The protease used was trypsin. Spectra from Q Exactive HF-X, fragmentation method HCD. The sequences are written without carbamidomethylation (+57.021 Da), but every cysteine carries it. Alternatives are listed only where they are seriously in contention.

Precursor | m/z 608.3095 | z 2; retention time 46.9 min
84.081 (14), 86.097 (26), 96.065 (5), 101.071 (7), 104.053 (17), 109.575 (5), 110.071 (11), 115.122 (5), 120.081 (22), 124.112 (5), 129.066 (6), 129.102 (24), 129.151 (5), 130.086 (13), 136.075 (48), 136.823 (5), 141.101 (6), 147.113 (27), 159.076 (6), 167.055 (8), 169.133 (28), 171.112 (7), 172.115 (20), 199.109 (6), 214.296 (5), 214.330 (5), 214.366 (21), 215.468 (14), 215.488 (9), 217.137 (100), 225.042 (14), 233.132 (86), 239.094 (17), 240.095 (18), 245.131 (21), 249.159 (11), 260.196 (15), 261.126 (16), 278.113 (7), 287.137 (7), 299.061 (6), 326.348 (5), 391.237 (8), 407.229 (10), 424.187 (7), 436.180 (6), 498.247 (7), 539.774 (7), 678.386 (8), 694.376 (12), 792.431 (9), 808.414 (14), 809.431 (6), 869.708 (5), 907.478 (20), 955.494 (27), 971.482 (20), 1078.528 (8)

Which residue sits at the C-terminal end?
Lysine, i.e. K.

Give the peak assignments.
233.132: a2, 136.075: imm. Y, 955.494: y8, 147.113: y1, 86.097: imm. L/I, 129.102: y1-H2O, 104.053: imm. M, 261.126: b2, 260.196: y2, 84.081: imm. K-NH3, 130.086: y1-NH3, 792.431: y7, 391.237: y3, 678.386: y6, 424.187: b3

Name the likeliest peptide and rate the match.
M(+15.99)IYNSTVMLK
Certainty: 0.95
Not ruled out: none close

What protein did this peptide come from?
Sporulation-specific protein 22 (SPO22, P40511), residues 231 to 240.